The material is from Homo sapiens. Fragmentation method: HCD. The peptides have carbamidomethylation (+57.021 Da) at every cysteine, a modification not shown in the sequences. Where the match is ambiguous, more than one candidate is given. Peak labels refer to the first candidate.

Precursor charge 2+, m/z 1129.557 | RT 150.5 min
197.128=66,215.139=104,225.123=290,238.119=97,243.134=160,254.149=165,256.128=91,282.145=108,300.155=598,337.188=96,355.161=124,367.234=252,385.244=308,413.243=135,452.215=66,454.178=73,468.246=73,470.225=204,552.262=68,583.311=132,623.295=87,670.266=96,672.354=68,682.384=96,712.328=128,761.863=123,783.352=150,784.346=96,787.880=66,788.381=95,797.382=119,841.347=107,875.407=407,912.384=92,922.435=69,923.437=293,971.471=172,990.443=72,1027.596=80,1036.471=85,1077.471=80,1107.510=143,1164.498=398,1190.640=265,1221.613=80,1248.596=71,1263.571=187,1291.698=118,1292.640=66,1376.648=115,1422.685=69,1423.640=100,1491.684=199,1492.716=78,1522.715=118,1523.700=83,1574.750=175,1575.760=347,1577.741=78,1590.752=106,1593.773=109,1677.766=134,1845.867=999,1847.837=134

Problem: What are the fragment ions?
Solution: 875.407 y8, 990.443 y9 +D, 1077.471 y10 +S, 1164.498 y11 +S, 1263.571 y12 +V, 1376.648 y13 +L, 1491.684 y14 +D, 1590.752 y15 +V, 1677.766 y16 +S, 1845.867 y18 +PA, 923.437 y18++, 243.134 b2 +EL, 300.155 b3 +G, 413.243 b4 +I, 225.123 b2-H2O, 282.145 b3-H2O, 215.139 a2, 385.244 a4, 238.119 internal-PAS-H2O, 256.128 internal-PAS, 470.225 internal-PASVD, 552.262 internal-PSHMV, 583.311 internal-PASVDL, 623.295 internal-PSHMVA

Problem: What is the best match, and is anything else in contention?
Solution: ELGIPASVDLVSSDPSHMVASF
Confidence: near certain, 99%
Other candidates: nothing close

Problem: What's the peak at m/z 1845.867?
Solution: That peak, m/z 1845.867, is y18: the last 18 residues (PASVDLVSSDPSHMVASF), charge 1+.

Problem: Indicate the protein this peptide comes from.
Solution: Striatin (STRN, O43815), residues 613 to 634.

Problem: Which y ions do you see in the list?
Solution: y8, y9, y10, y11, y12, y13, y14, y15, y16 and y18.